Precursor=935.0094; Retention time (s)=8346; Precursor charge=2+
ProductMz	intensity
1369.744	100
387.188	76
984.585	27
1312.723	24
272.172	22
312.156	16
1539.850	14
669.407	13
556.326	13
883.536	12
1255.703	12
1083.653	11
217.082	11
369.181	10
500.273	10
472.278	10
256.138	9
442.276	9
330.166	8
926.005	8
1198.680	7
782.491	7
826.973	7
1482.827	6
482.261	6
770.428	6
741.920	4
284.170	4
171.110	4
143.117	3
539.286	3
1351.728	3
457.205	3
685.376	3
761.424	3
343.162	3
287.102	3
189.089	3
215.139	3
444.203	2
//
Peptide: DTIGIGGGDVTTLLNGLPR, almost certain, 99%
Modifications: none
Elemental formula: C80H137N23O28
Theoretical neutral mass: 1868.0003 Da
Source protein: Novel secreted protein 4 (nsp-4, G3C8V6)
Fragment ions:
189.09: a2
215.14: internal TI
217.08: b2
272.17: y2
312.16: b3-H2O
330.17: b3
369.18: b4-H2O
387.19: b4
442.28: y4
472.28: a5
482.26: b5-H2O
500.27: b5
539.29: b6-H2O
556.33: y5
669.41: y6
685.38: y14 2+
741.92: y15 2+
761.42: y16-H2O 2+
770.43: y16 2+
782.49: y7
826.97: y17 2+
883.54: y8
926.01: precursor-H2O 2+
984.59: y9
1083.65: y10
1198.68: y11
1255.70: y12
1312.72: y13
1351.73: y14-H2O
1369.74: y14
1482.83: y15
1539.85: y16

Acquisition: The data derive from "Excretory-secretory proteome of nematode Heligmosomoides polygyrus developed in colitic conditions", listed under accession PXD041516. The sample analysed here came from Heligmosomoides polygyrus bakeri. Proteolysis was carried out with trypsin. Acquisition instrument: LTQ Orbitrap Elite.